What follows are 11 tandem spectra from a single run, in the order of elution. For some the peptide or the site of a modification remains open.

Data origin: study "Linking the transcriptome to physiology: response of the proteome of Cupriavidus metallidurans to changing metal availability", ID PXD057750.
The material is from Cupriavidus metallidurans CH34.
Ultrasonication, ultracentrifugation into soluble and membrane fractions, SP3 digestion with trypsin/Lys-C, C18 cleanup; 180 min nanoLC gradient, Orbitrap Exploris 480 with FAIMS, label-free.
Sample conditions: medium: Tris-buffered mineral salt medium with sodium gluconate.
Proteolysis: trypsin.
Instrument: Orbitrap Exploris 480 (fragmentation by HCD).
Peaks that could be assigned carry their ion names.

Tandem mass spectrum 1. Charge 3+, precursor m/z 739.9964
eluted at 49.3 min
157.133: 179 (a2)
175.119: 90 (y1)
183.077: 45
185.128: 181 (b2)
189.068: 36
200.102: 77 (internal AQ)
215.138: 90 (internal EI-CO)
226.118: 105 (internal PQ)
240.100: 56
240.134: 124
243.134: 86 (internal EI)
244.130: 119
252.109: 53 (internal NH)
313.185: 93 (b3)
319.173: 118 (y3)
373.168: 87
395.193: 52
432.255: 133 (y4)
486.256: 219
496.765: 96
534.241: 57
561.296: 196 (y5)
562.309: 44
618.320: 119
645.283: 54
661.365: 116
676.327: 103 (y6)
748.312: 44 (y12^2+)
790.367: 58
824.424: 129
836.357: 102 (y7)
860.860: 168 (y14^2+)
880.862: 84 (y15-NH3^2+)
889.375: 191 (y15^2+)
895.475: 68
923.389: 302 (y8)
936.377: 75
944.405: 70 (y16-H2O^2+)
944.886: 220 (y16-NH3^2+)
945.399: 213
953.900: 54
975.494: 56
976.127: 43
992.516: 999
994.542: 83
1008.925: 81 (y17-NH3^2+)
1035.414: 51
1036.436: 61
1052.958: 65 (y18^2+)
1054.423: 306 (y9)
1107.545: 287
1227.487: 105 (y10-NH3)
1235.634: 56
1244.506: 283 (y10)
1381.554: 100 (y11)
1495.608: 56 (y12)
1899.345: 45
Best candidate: IAQQGPQNHW(kyn)MSC(cam)DEIGSR
Probability: 90%
Next best: -
Chemical formula: C90H140N30O32S2

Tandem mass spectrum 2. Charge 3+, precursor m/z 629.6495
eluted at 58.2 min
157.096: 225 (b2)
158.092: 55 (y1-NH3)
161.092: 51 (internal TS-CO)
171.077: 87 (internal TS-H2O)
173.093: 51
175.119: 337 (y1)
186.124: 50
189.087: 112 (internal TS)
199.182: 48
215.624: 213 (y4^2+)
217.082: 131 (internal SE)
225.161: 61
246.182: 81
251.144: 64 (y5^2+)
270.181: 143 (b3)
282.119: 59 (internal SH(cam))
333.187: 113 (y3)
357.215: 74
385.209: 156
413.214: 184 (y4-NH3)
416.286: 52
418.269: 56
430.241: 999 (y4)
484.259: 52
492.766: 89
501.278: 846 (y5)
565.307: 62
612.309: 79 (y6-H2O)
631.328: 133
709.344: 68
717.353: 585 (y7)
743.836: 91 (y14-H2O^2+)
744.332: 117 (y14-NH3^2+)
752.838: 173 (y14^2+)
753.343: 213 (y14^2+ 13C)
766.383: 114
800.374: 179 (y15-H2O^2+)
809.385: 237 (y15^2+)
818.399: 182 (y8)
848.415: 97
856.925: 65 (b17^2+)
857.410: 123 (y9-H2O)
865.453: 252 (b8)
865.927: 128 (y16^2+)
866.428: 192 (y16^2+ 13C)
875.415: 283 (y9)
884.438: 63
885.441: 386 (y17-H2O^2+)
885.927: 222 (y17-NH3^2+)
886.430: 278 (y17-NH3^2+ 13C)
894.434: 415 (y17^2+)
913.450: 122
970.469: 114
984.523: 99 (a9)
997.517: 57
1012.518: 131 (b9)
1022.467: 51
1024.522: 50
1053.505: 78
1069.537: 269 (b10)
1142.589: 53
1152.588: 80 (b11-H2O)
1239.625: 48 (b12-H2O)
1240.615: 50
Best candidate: VGLLSH(cam)SNFGTSEAPSAR
Probability: 70%
Next best: -

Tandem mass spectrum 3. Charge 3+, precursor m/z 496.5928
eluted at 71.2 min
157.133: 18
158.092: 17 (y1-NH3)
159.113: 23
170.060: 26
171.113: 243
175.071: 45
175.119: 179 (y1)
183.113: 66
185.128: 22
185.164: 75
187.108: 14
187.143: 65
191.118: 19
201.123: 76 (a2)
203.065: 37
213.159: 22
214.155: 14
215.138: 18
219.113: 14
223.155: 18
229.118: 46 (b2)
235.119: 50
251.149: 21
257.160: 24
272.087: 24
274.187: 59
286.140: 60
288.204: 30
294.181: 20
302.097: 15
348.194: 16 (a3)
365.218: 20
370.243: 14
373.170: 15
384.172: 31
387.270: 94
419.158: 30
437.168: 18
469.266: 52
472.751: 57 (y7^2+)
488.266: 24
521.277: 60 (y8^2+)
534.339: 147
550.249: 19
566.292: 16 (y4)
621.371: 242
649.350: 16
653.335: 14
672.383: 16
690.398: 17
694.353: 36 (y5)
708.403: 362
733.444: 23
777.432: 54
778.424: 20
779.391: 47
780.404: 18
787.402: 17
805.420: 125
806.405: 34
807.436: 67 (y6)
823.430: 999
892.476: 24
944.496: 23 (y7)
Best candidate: EVFAPHIQVYER
Probability: 90%
Next best: -
Chemical formula: C69H102N18O19

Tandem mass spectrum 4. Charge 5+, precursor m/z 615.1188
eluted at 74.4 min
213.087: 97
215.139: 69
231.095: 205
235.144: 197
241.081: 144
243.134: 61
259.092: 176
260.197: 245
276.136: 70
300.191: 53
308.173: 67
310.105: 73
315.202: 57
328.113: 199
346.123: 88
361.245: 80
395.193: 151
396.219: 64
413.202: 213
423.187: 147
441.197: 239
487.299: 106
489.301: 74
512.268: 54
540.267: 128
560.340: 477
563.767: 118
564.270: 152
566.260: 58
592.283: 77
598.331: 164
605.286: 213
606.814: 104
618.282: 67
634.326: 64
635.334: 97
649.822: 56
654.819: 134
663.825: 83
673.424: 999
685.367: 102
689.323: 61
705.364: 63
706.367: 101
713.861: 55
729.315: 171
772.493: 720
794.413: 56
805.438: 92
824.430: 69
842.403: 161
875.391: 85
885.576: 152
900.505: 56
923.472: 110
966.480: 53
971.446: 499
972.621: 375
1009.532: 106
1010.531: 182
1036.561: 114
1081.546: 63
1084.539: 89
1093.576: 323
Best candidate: unassigned

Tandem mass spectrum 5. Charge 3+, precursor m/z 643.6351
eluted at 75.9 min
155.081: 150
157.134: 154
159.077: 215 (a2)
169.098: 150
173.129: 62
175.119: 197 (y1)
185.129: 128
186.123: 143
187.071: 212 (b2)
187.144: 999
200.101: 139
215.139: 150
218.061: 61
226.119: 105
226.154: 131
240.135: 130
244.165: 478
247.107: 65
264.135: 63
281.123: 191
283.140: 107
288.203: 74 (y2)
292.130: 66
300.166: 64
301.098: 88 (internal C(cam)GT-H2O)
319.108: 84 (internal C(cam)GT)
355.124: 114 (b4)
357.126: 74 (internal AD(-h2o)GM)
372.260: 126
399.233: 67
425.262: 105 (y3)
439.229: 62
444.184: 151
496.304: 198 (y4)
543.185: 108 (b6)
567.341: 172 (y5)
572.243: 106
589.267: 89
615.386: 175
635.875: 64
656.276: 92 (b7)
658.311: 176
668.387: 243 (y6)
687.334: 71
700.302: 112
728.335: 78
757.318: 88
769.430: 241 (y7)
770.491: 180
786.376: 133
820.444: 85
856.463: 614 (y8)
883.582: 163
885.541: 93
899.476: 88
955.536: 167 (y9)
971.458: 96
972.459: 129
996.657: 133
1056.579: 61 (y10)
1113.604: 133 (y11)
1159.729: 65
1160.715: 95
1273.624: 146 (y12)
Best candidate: GEAD(-h2o)GMIC(cam)GTVSTTAAHLR
Probability: 85%
Next best: -
Chemical formula: C78H129N25O28S2

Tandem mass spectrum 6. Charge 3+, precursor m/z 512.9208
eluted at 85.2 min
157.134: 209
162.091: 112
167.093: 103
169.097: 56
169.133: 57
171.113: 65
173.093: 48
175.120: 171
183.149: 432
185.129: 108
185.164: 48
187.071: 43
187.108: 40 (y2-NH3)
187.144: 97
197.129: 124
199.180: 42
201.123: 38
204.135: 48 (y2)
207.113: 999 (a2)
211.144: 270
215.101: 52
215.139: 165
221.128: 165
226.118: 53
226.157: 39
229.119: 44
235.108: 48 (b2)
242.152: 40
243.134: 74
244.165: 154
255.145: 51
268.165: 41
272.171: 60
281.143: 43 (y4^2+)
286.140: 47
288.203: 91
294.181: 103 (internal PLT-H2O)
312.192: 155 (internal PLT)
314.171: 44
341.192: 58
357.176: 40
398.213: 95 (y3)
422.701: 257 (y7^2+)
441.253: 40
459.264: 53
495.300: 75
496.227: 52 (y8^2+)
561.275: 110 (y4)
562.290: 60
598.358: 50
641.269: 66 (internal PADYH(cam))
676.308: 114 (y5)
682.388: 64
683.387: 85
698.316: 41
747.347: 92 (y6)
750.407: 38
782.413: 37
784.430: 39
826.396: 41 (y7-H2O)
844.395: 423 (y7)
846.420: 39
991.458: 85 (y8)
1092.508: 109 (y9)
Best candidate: SFPLTFPADYH(cam)GK
Probability: 65%
Next best: SFPLTFPADYHGK(cam) (10%)
The site of the modification is ambiguous.

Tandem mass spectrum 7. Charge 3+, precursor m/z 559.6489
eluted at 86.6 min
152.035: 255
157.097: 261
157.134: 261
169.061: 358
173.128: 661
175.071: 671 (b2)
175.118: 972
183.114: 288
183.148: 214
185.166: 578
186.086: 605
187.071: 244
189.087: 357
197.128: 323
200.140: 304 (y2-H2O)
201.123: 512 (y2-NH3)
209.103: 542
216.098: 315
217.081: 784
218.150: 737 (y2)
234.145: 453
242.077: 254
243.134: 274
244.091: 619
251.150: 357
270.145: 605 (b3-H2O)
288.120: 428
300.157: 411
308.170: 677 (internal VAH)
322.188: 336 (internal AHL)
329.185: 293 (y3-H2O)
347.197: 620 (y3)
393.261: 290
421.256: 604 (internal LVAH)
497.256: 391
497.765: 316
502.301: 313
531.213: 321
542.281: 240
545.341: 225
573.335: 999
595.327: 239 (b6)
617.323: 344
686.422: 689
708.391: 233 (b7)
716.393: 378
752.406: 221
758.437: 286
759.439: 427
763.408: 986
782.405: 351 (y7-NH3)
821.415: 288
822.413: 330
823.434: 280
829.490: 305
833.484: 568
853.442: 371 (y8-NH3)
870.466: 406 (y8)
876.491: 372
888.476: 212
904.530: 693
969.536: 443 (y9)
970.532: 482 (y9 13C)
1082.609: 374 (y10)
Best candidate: SSLVAHLVAQT(-h2o)QLEAK
Probability: 30%
Next best: SSLVAHLVAQTQLE(-h2o)AK (5%)
The site of the modification is ambiguous.

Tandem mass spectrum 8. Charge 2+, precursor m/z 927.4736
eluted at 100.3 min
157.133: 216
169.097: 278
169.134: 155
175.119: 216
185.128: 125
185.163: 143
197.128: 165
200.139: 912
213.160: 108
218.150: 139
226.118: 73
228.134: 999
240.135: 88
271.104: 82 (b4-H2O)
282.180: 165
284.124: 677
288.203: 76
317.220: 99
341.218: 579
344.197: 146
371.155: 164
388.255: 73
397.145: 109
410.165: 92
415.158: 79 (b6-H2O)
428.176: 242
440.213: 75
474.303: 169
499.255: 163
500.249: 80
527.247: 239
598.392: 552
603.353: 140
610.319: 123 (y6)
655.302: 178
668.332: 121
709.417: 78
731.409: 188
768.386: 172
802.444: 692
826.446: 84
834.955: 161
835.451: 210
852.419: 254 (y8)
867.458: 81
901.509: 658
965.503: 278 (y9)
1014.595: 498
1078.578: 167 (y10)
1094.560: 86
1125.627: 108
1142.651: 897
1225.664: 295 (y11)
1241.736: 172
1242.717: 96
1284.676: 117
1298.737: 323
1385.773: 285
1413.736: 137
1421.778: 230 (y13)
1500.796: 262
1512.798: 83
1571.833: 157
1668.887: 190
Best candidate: GGSSGSPVFILNQGSFATK
Probability: 90%
Next best: -
Chemical formula: C82H128N22O27

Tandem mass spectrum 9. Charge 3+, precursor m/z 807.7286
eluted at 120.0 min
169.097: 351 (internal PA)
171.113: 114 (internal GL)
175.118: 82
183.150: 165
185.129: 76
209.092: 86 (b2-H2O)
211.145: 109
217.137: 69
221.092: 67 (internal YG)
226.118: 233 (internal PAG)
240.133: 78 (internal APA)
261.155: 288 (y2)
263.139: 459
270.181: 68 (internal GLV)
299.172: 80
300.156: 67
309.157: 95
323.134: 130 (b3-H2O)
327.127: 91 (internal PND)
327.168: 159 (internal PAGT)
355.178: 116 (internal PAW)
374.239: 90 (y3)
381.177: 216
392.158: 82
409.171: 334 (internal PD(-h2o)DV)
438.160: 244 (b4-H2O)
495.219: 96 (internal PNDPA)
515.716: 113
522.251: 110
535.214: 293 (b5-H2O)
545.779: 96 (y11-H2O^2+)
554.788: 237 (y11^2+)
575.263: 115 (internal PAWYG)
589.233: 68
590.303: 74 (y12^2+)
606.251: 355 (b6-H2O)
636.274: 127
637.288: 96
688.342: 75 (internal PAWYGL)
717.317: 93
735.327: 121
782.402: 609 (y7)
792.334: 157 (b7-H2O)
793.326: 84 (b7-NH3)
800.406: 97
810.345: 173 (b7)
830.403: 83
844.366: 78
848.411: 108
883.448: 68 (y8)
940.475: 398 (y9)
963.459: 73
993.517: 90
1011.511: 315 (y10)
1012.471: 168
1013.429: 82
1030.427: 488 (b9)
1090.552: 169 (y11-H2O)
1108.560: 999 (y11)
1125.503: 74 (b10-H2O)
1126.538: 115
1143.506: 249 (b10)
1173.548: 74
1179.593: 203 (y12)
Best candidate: EPNDPAWYGLVAPAGTPD(-h2o)DVINK
Probability: 40%
Next best: EPNDPAWYGLVAPAGTPDD(-h2o)VINK (40%)
The site of the modification is ambiguous.

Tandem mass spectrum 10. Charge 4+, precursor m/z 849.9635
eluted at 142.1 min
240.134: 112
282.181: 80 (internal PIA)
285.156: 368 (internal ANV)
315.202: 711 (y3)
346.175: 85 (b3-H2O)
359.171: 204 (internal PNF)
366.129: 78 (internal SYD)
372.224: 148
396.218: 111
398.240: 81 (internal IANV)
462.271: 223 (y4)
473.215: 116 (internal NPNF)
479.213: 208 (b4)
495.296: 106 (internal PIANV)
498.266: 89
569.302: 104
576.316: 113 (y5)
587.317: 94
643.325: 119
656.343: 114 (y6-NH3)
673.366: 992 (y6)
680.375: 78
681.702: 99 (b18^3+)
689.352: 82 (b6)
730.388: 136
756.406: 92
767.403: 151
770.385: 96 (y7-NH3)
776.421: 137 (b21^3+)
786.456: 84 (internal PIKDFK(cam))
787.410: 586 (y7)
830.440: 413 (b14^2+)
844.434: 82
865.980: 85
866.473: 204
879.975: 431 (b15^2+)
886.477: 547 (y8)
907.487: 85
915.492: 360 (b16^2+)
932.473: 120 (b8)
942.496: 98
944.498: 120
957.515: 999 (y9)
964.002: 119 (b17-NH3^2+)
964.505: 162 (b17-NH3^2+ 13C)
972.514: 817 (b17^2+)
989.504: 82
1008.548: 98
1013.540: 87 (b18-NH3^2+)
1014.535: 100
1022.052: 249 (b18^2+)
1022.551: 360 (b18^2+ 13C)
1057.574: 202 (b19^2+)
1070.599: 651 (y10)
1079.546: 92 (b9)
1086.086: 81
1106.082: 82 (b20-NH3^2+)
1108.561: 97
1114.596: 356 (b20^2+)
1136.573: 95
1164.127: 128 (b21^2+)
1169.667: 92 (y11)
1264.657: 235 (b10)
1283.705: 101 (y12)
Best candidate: LSYDPIKDFK(cam)PIANVANVANVIAVNPNFPAK
Probability: 70%
Next best: -

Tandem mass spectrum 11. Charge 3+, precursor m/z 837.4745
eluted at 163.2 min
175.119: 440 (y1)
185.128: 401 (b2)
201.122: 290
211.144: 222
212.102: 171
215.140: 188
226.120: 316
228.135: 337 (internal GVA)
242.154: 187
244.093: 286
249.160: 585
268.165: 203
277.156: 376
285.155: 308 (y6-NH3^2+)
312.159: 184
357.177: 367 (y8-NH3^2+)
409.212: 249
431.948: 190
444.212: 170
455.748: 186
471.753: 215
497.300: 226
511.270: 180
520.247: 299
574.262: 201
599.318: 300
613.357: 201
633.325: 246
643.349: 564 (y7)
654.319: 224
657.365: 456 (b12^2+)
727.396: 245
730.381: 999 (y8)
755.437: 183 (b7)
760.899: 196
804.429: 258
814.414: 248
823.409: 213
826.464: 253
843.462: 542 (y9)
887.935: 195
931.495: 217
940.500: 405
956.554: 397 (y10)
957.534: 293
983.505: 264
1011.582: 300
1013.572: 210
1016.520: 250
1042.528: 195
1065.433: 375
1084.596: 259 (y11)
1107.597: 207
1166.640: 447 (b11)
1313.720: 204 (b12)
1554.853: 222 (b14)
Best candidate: ALLTAERPSLNFLQLLSGVASAT(-h2o)R
Probability: 25%
Next best: ALLTAERPSLNFLQLLSGVAS(-h2o)ATR (15%)
The site of the modification is ambiguous.